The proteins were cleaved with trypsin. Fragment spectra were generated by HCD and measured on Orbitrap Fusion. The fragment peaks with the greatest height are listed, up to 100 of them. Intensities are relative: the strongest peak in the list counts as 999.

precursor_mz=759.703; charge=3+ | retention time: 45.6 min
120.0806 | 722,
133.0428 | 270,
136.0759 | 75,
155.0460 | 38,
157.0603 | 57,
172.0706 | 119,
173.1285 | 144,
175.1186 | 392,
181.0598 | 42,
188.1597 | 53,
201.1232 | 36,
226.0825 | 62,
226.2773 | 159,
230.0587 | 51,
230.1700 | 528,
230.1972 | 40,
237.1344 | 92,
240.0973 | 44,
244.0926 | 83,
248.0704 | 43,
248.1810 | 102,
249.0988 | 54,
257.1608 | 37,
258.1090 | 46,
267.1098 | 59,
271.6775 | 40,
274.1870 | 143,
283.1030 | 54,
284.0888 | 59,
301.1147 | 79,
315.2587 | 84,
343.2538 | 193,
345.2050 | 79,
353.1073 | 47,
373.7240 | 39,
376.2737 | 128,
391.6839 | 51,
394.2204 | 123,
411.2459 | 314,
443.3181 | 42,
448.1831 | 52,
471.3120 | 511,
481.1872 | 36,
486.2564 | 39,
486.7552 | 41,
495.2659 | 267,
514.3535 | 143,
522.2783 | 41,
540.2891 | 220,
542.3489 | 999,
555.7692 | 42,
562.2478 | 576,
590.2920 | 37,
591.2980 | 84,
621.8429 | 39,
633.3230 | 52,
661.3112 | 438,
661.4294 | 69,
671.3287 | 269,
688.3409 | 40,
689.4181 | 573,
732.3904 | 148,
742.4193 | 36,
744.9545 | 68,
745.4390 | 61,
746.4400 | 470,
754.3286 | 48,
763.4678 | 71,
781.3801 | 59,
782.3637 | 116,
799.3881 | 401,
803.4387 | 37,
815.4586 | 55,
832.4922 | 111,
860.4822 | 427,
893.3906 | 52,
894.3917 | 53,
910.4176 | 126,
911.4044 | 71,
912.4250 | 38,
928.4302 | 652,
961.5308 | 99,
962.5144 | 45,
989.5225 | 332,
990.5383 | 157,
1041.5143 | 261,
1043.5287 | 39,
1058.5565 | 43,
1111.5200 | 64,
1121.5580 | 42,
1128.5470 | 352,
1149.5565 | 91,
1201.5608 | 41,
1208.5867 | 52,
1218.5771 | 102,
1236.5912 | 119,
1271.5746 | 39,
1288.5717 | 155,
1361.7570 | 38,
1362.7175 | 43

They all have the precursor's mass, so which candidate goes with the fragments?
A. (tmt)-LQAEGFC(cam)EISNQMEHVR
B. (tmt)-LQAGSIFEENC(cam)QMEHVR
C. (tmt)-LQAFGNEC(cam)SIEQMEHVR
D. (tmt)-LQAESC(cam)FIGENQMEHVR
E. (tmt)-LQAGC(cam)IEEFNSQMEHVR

C, namely (tmt)-LQAFGNEC(cam)SIEQMEHVR.

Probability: 99%
Peak annotations: 120.0806 (F immonium) | 133.0428 (C(cam) immonium) | 172.0706 (int(GN)) | 173.1285 (int(SI-CO)) | 175.1186 (y1) | 201.1232 (int(SI)) | 226.0825 (int(NE-H2O)) | 230.0587 (int(C(cam)S-H2O)) | 230.1700 (tag ion) | 237.1344 (int(HV)) | 240.0973 (int(EQ-H2O)) | 244.0926 (int(NE)) | 248.0704 (int(C(cam)S)) | 249.0988 (int(EH-H2O)) | 257.1608 (y2-NH3) | 258.1090 (int(EQ)) | 267.1098 (int(EH)) | 274.1870 (y2) | 283.1030 (int(GNE-H2O)) | 301.1147 (int(GNE)) | 315.2587 (a1) | 343.2538 (b1) | 391.6839 (y6-NH3++) | 394.2204 (y3-NH3) | 411.2459 (y3) | 443.3181 (a2) | 448.1831 (int(FGNE)) | 471.3120 (b2) | 514.3535 (a3) | 522.2783 (y4-H2O) | 540.2891 (y4) | 542.3489 (b3) | 555.7692 (y9-H2O++) | 671.3287 (y5) | 689.4181 (b4) | 746.4400 (b5) | 781.3801 (y6-H2O) | 782.3637 (y6-NH3) | 799.3881 (y6) | 832.4922 (a6) | 860.4822 (b6) | 910.4176 (y7-H2O) | 911.4044 (y7-NH3) | 928.4302 (y7) | 961.5308 (a7) | 989.5225 (b7) | 1041.5143 (y8) | 1111.5200 (y9-NH3) | 1121.5580 (a8) | 1128.5470 (y9) | 1149.5565 (b8) | 1208.5867 (a9) | 1218.5771 (b9-H2O) | 1236.5912 (b9) | 1288.5717 (y10)